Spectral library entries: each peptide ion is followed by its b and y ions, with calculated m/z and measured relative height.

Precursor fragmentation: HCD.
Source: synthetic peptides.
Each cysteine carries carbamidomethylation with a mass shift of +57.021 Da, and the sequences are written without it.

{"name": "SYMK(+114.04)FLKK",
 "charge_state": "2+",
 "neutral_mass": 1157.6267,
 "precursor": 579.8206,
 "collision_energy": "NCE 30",
 "msms": [[1071.602, 3, "y7"], [1012.528, 5, "b7"], [908.539, 100, "y6"], [884.433, 22, "b6"], [777.498, 50, "y5"], [771.349, 12, "b5"], [624.281, 8, "b4"], [536.305, 29, "y7(2+)"], [535.360, 27, "y4"], [454.773, 46, "y6(2+)"], [389.253, 4, "y5(2+)"], [388.292, 12, "y3"], [382.143, 5, "b3"], [275.208, 26, "y2"], [251.103, 48, "b2"], [147.113, 44, "y1"]]}

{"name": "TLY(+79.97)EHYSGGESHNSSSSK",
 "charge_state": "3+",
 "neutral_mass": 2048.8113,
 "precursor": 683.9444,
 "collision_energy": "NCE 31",
 "msms": [[1326.556, 7, "y13"], [1217.451, 7, "b10"], [1163.492, 13, "y12"], [1076.460, 7, "y11"], [1019.439, 2, "y10"], [974.889, 12, "y17(2+)"], [918.347, 100, "y16(2+)"], [887.333, 7, "b6"], [833.375, 13, "y8"], [821.812, 2, "b14(2+)"], [796.832, 15, "y15(2+)"], [778.296, 5, "b13(2+)"], [746.343, 8, "y7"], [732.311, 27, "y14(2+)"], [724.270, 12, "b5"], [721.275, 5, "b12(2+)"], [663.781, 24, "y13(2+)"], [609.284, 20, "y6"], [587.211, 6, "b4"], [582.250, 17, "y12(2+)"], [538.734, 6, "y11(2+)"], [510.223, 2, "y10(2+)"], [495.241, 7, "y5"], [458.169, 12, "b3"], [444.170, 2, "b6(2+)"], [417.191, 18, "y8(2+)"], [408.209, 3, "y4"], [373.675, 12, "y7(2+)"], [321.177, 2, "y3"], [234.145, 6, "y2"], [215.139, 20, "b2"], [147.113, 9, "y1"]]}

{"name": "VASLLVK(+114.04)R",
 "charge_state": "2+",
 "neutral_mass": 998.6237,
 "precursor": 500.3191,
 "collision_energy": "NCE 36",
 "msms": [[900.562, 35, "y7"], [829.525, 98, "y6"], [742.493, 28, "y5"], [629.409, 100, "y4"], [516.325, 71, "y3"], [484.313, 2, "b5"], [417.257, 25, "y2"], [413.263, 1, "b7(2+)"], [371.750, 1, "y5(2+)"], [315.208, 3, "y4(2+)"], [258.145, 27, "b3"], [175.119, 30, "y1"], [171.113, 41, "b2"]]}

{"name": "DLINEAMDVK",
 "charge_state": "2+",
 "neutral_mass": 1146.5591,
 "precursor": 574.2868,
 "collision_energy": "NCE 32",
 "msms": [[919.455, 43, "y8"], [806.371, 100, "y7"], [692.328, 27, "y6"], [585.288, 2, "b5"], [563.286, 29, "y5"], [492.249, 17, "y4"], [460.231, 2, "y8(2+)"], [456.245, 1, "b4"], [361.208, 16, "y3"], [342.202, 8, "b3"], [246.181, 32, "y2"], [229.118, 80, "b2"], [147.113, 13, "y1"]]}

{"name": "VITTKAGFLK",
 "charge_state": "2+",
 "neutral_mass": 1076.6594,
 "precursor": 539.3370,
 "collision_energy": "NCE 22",
 "msms": [[978.598, 2, "y9"], [931.561, 9, "b9"], [865.514, 100, "y8"], [818.477, 3, "b8"], [764.466, 17, "y7"], [671.409, 1, "b7"], [663.419, 9, "y6"], [614.387, 3, "b6"], [543.350, 4, "b5"], [535.324, 15, "y5"], [489.803, 30, "y9(2+)"], [464.287, 4, "y4"], [433.261, 99, "y8(2+)"], [415.255, 2, "b4"], [314.207, 10, "b3"], [260.197, 4, "y2"], [213.160, 53, "b2"], [147.113, 14, "y1"]]}

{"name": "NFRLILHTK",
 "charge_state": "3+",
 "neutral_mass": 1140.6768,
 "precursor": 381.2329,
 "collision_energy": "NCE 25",
 "msms": [[757.472, 10, "b6"], [724.472, 2, "y6"], [644.388, 21, "b5"], [611.388, 5, "y5"], [531.304, 26, "b4"], [514.324, 100, "y8(2+)"], [498.303, 53, "y4"], [447.769, 4, "b7(2+)"], [440.790, 22, "y7(2+)"], [418.220, 12, "b3"], [385.219, 41, "y3"], [322.698, 2, "b5(2+)"], [306.197, 2, "y5(2+)"], [266.156, 4, "b4(2+)"], [262.119, 2, "b2"], [249.655, 11, "y4(2+)"], [248.160, 24, "y2"], [209.614, 4, "b3(2+)"], [193.113, 13, "y3(2+)"], [147.113, 21, "y1"]]}

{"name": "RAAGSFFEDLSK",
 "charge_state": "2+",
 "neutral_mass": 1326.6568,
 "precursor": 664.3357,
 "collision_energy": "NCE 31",
 "msms": [[1181.559, 17, "b11"], [1171.563, 4, "y11"], [1094.526, 28, "b10"], [981.442, 100, "b9"], [866.416, 17, "b8"], [737.373, 19, "b7"], [591.298, 14, "y5"], [590.305, 26, "b6"], [491.225, 9, "b9(2+)"], [462.256, 13, "y4"], [443.236, 5, "b5"], [433.711, 5, "b8(2+)"], [369.687, 2, "y6(2+)"], [369.190, 3, "b7(2+)"], [347.229, 27, "y3"], [234.145, 54, "y2"], [147.113, 38, "y1"]]}

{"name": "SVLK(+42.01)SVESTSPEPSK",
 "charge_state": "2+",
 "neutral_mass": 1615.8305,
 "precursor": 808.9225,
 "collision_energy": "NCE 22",
 "msms": [[1470.732, 2, "b14"], [1430.737, 7, "y13"], [1317.653, 22, "y12"], [1286.647, 18, "b12"], [1147.548, 100, "y11"], [1060.516, 37, "y10"], [973.520, 5, "b9"], [961.447, 54, "y9"], [872.472, 6, "b8"], [832.405, 35, "y8"], [785.440, 14, "b7"], [745.373, 15, "y7"], [715.872, 95, "y13(2+)"], [659.330, 32, "y12(2+)"], [656.398, 8, "b6"], [644.325, 27, "y6"], [557.293, 40, "y5"], [470.297, 44, "b4"], [460.240, 1, "y4"], [331.198, 43, "y3"], [300.192, 13, "b3"], [187.108, 13, "b2"], [147.113, 4, "y1"]]}

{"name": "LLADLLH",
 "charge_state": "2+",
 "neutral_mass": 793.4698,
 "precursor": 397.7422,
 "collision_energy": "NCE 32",
 "msms": [[681.393, 10, "y6"], [568.309, 32, "y5"], [526.324, 2, "b5"], [497.272, 8, "y4"], [413.239, 10, "b4"], [382.245, 8, "y3"], [269.161, 25, "y2"], [227.175, 14, "b2"], [156.077, 100, "y1"]]}

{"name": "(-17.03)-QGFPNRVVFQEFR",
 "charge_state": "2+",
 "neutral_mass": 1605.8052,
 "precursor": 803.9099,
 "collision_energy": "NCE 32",
 "msms": [[1432.701, 11, "b12"], [1285.632, 50, "b11"], [1156.590, 13, "b10"], [1028.531, 14, "b9"], [924.494, 28, "y7"], [881.463, 26, "b8"], [825.425, 32, "y6"], [782.394, 11, "b7"], [726.357, 26, "y5"], [683.326, 17, "b6"], [646.349, 13, "y10(2+)"], [579.289, 9, "y4"], [540.801, 8, "y8(2+)"], [451.230, 7, "y3"], [322.187, 100, "y2"], [316.129, 27, "b3"], [175.119, 47, "y1"]]}

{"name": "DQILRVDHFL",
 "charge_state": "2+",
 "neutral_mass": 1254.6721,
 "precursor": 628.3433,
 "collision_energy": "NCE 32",
 "msms": [[1012.594, 11, "y8"], [977.516, 57, "b8"], [899.510, 16, "y7"], [840.457, 68, "b7"], [786.426, 6, "y6"], [725.430, 9, "b6"], [630.325, 2, "y5"], [626.362, 6, "b5"], [570.830, 9, "y9(2+)"], [562.796, 27, "b9(2+)"], [531.256, 2, "y4"], [506.801, 3, "y8(2+)"], [489.262, 100, "b8(2+)"], [470.261, 2, "b4"], [420.732, 4, "b7(2+)"], [416.229, 8, "y3"], [357.177, 8, "b3"], [279.170, 30, "y2"], [244.093, 36, "b2"], [132.102, 2, "y1"]]}

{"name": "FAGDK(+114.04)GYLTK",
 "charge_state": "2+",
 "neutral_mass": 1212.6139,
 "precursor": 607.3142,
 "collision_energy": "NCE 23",
 "msms": [[1067.516, 15, "b9"], [1066.553, 11, "y9"], [995.516, 77, "y8"], [966.468, 15, "b8"], [938.494, 10, "y7"], [853.384, 10, "b7"], [823.467, 22, "y6"], [690.321, 3, "b6"], [633.299, 12, "b5"], [581.329, 20, "y5"], [533.780, 53, "y9(2+)"], [524.308, 4, "y4"], [498.261, 100, "y8(2+)"], [469.751, 5, "y7(2+)"], [412.237, 2, "y6(2+)"], [391.161, 16, "b4"], [361.245, 14, "y3"], [276.134, 7, "b3"], [248.160, 20, "y2"], [219.113, 43, "b2"], [147.113, 13, "y1"]]}

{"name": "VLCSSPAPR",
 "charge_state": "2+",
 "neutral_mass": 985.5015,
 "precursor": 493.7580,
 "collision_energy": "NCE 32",
 "msms": [[887.440, 8, "y8"], [774.356, 100, "y7"], [614.326, 58, "y6"], [527.294, 24, "y5"], [444.224, 3, "y8(2+)"], [440.262, 37, "y4"], [387.682, 9, "y7(2+)"], [373.190, 6, "b3"], [343.209, 3, "y3"], [272.172, 5, "y2"], [220.634, 3, "y4(2+)"], [213.160, 19, "b2"], [175.119, 2, "y1"]]}